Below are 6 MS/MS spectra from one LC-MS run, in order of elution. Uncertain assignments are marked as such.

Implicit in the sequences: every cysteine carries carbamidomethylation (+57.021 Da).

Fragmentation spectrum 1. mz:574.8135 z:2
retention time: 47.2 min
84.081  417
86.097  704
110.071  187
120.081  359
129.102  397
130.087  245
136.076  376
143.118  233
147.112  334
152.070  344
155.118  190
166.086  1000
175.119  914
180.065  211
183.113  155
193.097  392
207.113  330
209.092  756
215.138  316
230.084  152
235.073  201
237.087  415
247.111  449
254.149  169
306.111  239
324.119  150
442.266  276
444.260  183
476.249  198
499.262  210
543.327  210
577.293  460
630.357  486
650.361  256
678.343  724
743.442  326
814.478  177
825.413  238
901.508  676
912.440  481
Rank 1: VM[Oxidation]SALSVAPTR with an M+1 precursor - confident
Modified residues: oxidation on M2
Formula: C48H86N14O16S
Annotated peaks: 86.10 -> imm. L/I, 175.12 -> y1, 183.11 -> b2-CH4SO, 247.11 -> b2, 306.11 -> int(M[Oxidation]SA), 444.26 -> y4, 543.33 -> y5, 630.36 -> y6, 743.44 -> y7, 814.48 -> y8, 901.51 -> y9

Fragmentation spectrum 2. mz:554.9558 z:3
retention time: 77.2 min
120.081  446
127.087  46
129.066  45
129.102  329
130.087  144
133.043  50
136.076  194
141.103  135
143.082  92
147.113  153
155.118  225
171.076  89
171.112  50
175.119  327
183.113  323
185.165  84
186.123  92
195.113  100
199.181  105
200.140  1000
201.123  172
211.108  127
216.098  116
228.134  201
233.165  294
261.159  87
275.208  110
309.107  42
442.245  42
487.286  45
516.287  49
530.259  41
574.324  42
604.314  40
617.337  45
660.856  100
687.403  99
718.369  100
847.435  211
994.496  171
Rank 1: NLDIGRP[Oxidation]TYTNLNR - leaning
Annotated peaks: 136.08 -> imm. Y, 175.12 -> y1, 200.14 -> a2, 211.11 -> b2-NH3, 228.13 -> b2, 516.29 -> y4, 604.31 -> y10²⁺, 617.34 -> y5, 660.86 -> y11²⁺, 718.37 -> y12²⁺, 994.50 -> y8

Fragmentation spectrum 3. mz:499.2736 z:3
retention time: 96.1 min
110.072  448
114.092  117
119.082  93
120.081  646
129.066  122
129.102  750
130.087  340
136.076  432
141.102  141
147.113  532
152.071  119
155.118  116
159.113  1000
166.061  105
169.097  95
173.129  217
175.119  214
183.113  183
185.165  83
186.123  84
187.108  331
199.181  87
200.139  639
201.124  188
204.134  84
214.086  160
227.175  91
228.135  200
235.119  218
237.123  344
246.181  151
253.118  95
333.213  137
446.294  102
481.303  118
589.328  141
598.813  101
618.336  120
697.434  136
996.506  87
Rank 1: SVISLSGPHCIIGR - leaning
Annotated peaks: 110.07 -> imm. H, 159.11 -> a2, 169.10 -> b2-H2O, 175.12 -> y1, 187.11 -> b2, 598.81 -> y11²⁺, 618.34 -> y5, 996.51 -> y9

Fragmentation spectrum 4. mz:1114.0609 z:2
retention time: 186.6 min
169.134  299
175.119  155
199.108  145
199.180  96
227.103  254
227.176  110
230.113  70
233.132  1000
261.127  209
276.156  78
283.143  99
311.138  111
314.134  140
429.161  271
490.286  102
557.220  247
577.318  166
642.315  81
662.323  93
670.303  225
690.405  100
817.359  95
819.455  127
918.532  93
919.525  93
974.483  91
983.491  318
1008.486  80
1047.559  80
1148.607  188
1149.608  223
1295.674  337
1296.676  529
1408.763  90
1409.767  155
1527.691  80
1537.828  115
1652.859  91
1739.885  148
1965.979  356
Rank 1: M[Oxidation]IPESDQ[Deamidated]IFTEVELSTLEK with an M+1 precursor - tentative; alternatively M[Oxidation]IPESDQIFTEVELSTLEK with an M+2 precursor - doubtful
Deamidation and a 13C precursor both add about 1 Da.
Annotated peaks, taking the likeliest candidate: 199.11 -> int(PE-CO), 227.10 -> int(PE), 233.13 -> a2, 261.13 -> b2, 276.16 -> y2, 314.13 -> int(PES), 429.16 -> int(PESD), 490.29 -> y4, 577.32 -> y5, 690.41 -> y6, 819.46 -> y7, 918.53 -> y8, 974.48 -> y17-H2O²⁺, 983.49 -> y17²⁺, 1047.56 -> y9, 1148.61 -> y10, 1149.61 -> y10 13C, 1295.67 -> y11, 1296.68 -> y11 13C, 1408.76 -> y12, 1409.77 -> y12 13C, 1537.83 -> y13, 1652.86 -> y14, 1739.89 -> y15, 1965.98 -> y17

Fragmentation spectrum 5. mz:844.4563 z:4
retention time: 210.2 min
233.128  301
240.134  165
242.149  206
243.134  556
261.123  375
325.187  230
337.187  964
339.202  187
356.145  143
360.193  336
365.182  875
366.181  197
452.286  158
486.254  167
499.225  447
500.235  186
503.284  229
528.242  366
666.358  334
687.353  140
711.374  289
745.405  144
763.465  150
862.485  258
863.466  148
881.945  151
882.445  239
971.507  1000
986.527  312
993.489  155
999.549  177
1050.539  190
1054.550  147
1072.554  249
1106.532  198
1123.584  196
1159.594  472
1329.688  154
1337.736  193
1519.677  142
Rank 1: EIYPYVIQELRPTLSELGISTPEELGLDKA with an M+1 precursor - tentative
Annotated peaks: 243.13 -> b2, 356.15 -> int(PEE), 360.19 -> int(PYV), 486.25 -> y9²⁺, 503.28 -> y5, 745.41 -> y7, 971.51 -> y9, 1054.55 -> y10-H2O, 1072.55 -> y10, 1159.59 -> y11, 1329.69 -> y13

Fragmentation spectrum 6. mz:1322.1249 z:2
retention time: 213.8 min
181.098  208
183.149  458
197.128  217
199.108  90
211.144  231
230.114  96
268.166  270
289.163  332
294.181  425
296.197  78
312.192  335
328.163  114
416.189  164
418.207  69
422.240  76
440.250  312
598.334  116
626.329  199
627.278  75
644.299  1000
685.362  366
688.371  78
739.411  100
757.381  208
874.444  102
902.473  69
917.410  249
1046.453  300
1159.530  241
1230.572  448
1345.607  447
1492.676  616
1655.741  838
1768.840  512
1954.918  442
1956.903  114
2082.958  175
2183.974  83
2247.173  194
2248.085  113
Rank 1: FTPITQWLYFDALECLPEENR with an M+1 precursor - confident
Modified residues: only the fixed ones
Formula: C122H176N28O36S
Annotated peaks: 181.10 -> int(TP-H2O), 183.15 -> int(PI-CO), 199.11 -> int(TP), 211.14 -> int(PI), 230.11 -> int(TQ), 289.16 -> y2, 294.18 -> int(TPI-H2O), 312.19 -> int(TPI), 328.16 -> b3-H2O, 418.21 -> y3, 440.25 -> int(PITQ), 626.33 -> int(PITQW), 627.28 -> y5-NH3, 644.30 -> y5, 688.37 -> b6, 739.41 -> int(PITQWL), 757.38 -> y6, 874.44 -> b7, 917.41 -> y7, 1046.45 -> y8, 1159.53 -> y9, 1230.57 -> y10, 1345.61 -> y11, 1492.68 -> y12, 1655.74 -> y13, 1768.84 -> y14, 1954.92 -> y15, 2082.96 -> y16, 2183.97 -> y17

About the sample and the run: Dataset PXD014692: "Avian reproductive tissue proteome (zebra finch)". Origin (species): Taeniopygia guttata. The study characterises the germline-restricted chromosome (GRC) of the zebra finch and tests whether GRC-linked gene paralogs are translated. Testes from seven males and ovaries from two females were analysed by gel-fractionated shotgun proteomics, searching for peptides specific to GRC-linked versus autosomal paralogs. The sample: run type: fraction series; extract: RIPA buffer protein extract, SDS-PAGE in-gel tryptic digest. Enzyme used for proteolysis: trypsin. Which instrument and fragmentation? Q Exactive and HCD.